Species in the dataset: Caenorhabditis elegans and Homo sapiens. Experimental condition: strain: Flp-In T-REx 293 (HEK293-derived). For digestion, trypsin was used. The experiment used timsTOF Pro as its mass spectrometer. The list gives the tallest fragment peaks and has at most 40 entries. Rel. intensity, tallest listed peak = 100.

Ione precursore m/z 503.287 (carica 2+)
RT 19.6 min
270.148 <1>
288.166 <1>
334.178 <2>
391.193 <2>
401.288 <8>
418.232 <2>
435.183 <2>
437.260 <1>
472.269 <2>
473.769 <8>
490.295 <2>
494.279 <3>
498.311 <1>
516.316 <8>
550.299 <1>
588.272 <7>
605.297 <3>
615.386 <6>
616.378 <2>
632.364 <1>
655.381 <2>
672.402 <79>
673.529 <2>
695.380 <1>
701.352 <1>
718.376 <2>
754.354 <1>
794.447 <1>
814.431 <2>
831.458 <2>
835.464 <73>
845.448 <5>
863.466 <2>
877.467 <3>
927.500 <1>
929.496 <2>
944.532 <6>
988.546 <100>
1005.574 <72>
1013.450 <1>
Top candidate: (+42.01)-KYGVDLIR
P(correct): 0.90
Theoretical neutral mass: 1004.5655 Da; Matched intensity: 65%; Bond coverage: 7 of 7; Protein match: WD repeat-containing protein 82 (WDR82, Q6UXN9); Protein's organism: Homo sapiens; Order not fixed by the main ion series: none
Peak annotations: 672.40 y(6); 835.46 y(7); 1005.57 p; 516.32 y(4); 401.29 y(3); 588.27 b(5)-17; 615.39 y(5); 605.30 b(5); 494.28 p-18(2+); 718.38 b(6); 418.23 y(7)(2+); 334.18 b(2); 655.38 y(6)-17; 814.43 b(7)-17; 831.46 b(7); 391.19 b(3); 701.35 b(6)-17; 498.31 y(4)-18